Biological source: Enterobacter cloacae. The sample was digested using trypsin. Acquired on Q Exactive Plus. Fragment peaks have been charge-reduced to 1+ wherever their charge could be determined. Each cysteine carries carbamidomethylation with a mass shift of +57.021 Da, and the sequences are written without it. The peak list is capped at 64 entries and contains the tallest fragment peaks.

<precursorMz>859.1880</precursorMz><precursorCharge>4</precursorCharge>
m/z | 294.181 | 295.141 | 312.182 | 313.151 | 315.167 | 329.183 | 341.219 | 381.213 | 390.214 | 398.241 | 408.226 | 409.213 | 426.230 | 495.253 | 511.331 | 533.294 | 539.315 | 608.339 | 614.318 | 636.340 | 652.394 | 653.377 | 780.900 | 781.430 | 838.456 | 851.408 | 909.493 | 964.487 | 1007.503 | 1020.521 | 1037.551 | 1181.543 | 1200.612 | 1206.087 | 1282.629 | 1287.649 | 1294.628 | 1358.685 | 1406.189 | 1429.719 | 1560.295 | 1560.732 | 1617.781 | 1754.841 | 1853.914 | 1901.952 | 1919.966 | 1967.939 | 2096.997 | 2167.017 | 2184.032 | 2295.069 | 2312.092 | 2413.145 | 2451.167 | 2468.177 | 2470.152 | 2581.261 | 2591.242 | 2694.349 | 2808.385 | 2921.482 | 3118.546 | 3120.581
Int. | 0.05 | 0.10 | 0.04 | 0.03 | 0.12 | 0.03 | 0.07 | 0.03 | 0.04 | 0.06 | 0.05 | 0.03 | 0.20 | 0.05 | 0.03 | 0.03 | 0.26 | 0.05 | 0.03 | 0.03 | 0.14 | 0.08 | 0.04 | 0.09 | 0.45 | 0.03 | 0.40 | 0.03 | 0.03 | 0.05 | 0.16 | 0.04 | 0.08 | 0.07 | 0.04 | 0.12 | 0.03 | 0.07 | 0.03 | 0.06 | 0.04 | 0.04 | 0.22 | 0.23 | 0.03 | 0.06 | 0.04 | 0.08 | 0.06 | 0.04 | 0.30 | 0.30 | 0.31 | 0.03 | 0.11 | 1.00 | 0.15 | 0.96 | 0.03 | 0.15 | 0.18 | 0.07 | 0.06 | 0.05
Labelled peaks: y2+ +HR = 312.182, y5+ +IIN = 652.394, y6+ +E = 781.430, y7+ +G = 838.456, y8+ +A = 909.493, y9+ +Q = 1037.551, y10+ +Y = 1200.612, y11+ +S = 1287.649, y12+ +A = 1358.685, y13+ +A = 1429.719, y15+ +GM = 1617.781, y16+ +H = 1754.841, y17+ +V = 1853.914, y18+ +N = 1967.939, y19+ +E = 2096.997, y20+ +S = 2184.032, y21+ +Q = 2312.092, y22++ +V = 1206.087, y23+ +G = 2468.177, y24+ +I = 2581.261, y25+ +I = 2694.349, y26+ +N = 2808.385, y27+ +I = 2921.482, y29++ +PT = 1560.295, b3+ +SIN = 315.167, y9-NH3+ = 1020.521, y20-NH3+ = 2167.017, y21-NH3+ = 2295.069, y23-NH3+ = 2451.167, y24-NH3++ = 1282.629, b5-H2O+ = 495.253, b6-H2O+ = 608.339, int. NPT-H2O = 295.141, int. NPT = 313.151, int. TIN = 329.183, int. INI = 341.219, int. NIIG = 398.241
Top hit: SINPTINIIGVQSENVHGMAASYQAGEIINHR
Match confidence: near certain, 99%
Other possibilities: none found
PTMs: none
Formula: C147H237N45O48S
Calculated mass: 3432.7208 Da
Mass error: +0.6 ppm
Intensity explained: 80%
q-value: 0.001
Protein match: L-threonine dehydratase catabolic TdcB (tdcB, A0A7H8UFS6)
Residues: 198-229
Residues whose order the peaks leave open: S1-N3, P4-T5, G18-M19, I28-N30, H31-R32